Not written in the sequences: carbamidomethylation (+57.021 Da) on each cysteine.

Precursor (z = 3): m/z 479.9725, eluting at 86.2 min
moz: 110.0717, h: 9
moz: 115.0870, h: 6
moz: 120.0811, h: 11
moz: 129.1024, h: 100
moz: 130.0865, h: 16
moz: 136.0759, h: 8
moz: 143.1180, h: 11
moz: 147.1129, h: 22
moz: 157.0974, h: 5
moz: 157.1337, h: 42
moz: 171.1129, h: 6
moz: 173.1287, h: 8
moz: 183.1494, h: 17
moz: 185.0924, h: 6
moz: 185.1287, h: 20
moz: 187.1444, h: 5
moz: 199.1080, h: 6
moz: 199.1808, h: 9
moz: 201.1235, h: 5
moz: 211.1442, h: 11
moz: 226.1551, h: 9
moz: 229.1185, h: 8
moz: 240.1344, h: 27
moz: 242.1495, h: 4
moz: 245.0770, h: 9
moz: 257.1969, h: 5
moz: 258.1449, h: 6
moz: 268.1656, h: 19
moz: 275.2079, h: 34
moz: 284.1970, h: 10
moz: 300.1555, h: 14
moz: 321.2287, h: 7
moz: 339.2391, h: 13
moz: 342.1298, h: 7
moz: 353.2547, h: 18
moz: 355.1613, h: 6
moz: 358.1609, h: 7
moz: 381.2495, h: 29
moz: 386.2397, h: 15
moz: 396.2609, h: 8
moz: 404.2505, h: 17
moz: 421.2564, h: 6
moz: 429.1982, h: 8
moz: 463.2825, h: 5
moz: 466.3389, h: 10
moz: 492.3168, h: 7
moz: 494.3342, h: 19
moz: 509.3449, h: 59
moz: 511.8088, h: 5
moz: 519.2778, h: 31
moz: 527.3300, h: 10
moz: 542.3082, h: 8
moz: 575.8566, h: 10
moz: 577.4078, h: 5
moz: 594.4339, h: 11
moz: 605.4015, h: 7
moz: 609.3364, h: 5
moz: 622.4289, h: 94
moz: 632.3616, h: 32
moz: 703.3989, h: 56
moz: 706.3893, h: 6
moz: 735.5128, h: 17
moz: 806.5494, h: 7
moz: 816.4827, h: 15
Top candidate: KPLGLLIALDEKK (prob. 99%)
Formula: C67H120N16O18 | Monoisotopic mass: 1436.8967 Da | Precursor mass error: -0.7 ppm | Matched intensity: 83% | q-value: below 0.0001 | Protein: Sucrase-isomaltase, intestinal (Mgam, A0A571BF69) | Organism: Mus musculus | Order not fixed by the main ion series: K1-P2
Explained peaks:
- 129.1024: y1-H2O
- 622.4289: b6
- 509.3449: b5
- 703.3989: y6
- 157.1337: IA-CO internal
- 275.2079: y2
- 632.3616: y5
- 519.2778: y4
- 381.2495: PLGL internal
- 240.1344: EK-H2O internal
- 147.1129: y1
- 185.1287: IA internal
- 494.3342: PLGLL internal
- 268.1656: PLG internal
- 404.2505: y3
- 735.5128: b7
- 183.1494: PL-CO internal
- 130.0865: y1-NH3
- 816.4827: y7
- 386.2397: y3-H2O
- 300.1555: ALD internal
- 339.2391: b3
- 594.4339: a6
- 143.1180: LG-CO internal
- 211.1442: PL internal
- 284.1970: LGL internal
- 226.1551: b2
- 245.0770: DE internal
- 429.1982: ALDE internal
- 229.1185: LD internal
- 396.2609: b4
- 321.2287: b3-H2O
- 358.1609: LDE internal
- 492.3168: b5-NH3
- 605.4015: b6-NH3
- 806.5494: b8
- 258.1449: EK internal
- 171.1129: LG internal
- 257.1969: y2-H2O
- 201.1235: LD-CO internal

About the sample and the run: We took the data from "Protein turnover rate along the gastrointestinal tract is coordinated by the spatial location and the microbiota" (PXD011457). Species sampled: Mus musculus. The sample: fraction: SAX fraction pH 11. Proteolysis: trypsin. Peptide fragmentation: HCD.